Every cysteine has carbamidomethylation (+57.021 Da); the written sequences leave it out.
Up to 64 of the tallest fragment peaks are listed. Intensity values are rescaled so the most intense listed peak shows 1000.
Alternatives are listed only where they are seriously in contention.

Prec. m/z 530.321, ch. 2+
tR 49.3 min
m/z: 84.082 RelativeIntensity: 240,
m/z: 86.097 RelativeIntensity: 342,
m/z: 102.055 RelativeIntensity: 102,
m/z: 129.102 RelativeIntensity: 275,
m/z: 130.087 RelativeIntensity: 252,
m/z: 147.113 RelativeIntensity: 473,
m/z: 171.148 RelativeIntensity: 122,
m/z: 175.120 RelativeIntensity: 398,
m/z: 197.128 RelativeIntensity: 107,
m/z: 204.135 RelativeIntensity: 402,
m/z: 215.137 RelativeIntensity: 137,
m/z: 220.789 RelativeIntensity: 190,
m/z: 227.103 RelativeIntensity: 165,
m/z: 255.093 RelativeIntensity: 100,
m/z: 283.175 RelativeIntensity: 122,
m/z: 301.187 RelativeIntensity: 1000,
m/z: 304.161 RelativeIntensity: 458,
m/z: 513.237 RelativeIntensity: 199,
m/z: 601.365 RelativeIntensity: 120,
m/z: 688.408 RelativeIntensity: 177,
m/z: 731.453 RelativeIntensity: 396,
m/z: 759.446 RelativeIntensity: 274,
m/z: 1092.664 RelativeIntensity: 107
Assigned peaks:
147.113 y(1)
204.135 y(2)
301.187 y(3)
688.408 b(6)
759.446 b(7)
129.102 y(1)-H2O
130.087 y(1)-NH3
283.175 y(3)-H2O
731.453 a(7)
84.082 immonium K-NH3
Possible identities: {"RFVVVSAPGK": 0.90}
Modified residues: none
Monoisotopic mass: 1058.6237 Da
Intensity explained: 59%
Backbone bonds with an ion: 4 of 9
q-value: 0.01
Neutral mass: 1058.627 Da

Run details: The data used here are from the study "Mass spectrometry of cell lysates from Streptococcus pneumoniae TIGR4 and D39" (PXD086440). Organisms in this study: Streptococcus pneumoniae TIGR4 and Streptococcus pneumoniae D39. Peptides were produced with trypsin as the protease. Data were collected on Q Exactive HF.